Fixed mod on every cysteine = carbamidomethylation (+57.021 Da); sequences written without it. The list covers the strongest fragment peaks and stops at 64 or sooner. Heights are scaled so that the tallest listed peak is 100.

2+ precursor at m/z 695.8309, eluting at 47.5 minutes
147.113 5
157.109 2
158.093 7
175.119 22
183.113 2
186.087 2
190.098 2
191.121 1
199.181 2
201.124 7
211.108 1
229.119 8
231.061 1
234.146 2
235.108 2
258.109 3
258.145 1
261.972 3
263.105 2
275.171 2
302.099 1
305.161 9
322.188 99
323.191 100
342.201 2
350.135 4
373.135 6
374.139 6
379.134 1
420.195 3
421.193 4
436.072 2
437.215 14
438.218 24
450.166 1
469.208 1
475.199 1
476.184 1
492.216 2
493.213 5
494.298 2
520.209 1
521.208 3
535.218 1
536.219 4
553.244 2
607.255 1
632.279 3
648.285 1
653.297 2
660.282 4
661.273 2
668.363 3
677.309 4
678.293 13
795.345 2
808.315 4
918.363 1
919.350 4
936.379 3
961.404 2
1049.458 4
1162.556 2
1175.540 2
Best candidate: EVIIQCEEDQK
Reliability: 0.90
Modified residues: only the fixed ones
Molecular formula: C57H95N15O23S
Precursor mass error: +1.9 ppm
Explained intensity: 10%
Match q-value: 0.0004
Order not shown by the fragments: E1-V2, E7-D9
Marked peaks: b2 at 229.119 | a2 at 201.124 | y1 at 147.113 | y8 at 1049.458 | y6 at 808.315 | y7-NH3 at 919.350 | y7 at 936.379 | b3 at 342.201 | y2 at 275.171 | b2-H2O at 211.108 | y7-H2O at 918.363 | y5 at 648.285 | y2-NH3 at 258.145

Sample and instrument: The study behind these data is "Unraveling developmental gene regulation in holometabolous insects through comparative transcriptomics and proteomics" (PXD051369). The biological material was derived from Bombyx mori. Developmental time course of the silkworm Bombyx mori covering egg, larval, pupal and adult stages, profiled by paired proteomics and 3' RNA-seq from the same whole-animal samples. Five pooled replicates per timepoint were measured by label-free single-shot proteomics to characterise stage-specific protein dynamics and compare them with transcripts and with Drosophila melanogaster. The sample: material: whole animal; time: egg, freshly laid (white); stage: egg. The proteins were cleaved with trypsin. Data were collected with HCD fragmentation on Orbitrap Exploris 480.